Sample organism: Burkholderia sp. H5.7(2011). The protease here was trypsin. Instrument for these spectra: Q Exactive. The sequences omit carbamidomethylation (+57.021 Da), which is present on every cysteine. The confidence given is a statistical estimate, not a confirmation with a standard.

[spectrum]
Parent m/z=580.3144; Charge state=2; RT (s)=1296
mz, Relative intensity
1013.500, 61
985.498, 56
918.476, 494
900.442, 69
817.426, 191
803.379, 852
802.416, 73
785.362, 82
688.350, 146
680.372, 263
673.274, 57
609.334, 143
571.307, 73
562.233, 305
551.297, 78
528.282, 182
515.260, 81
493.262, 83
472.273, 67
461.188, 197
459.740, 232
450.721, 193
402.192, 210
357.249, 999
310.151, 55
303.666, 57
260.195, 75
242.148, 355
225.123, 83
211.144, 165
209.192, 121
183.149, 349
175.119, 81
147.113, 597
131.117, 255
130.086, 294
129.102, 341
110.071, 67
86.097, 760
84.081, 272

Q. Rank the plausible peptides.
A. LQTHAHDPIK
ID confidence: 0.99
Runners-up: -

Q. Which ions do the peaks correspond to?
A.
mz,ion
147.113,y1
260.195,y2
357.249,y3
472.273,y4
609.334,y5
680.372,y6
817.426,y7
918.476,y8
459.740,y8(2+)
242.148,b2
551.297,b5
688.350,b6
803.379,b7
402.192,b7(2+)
900.442,b8
450.721,b8(2+)
1013.500,b9
129.102,y1-18
130.086,y1-17
515.260,y9-17(2+)
225.123,b2-17
785.362,b7-18
571.307,precursor-18(2+)
183.149,internal PI-28
211.144,internal PI
310.151,internal THA
461.188,internal HAHD
84.081,K-17 immonium
86.097,L/I immonium
110.071,H immonium

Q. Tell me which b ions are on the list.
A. b2, b5, b6, b7, b8 and b9.

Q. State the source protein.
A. Ribosome hibernation promoting factor (raiA, A0A081V5R0, Burkholderia cepacia), residues 97 to 106; number of other genes with the same peptide: 1.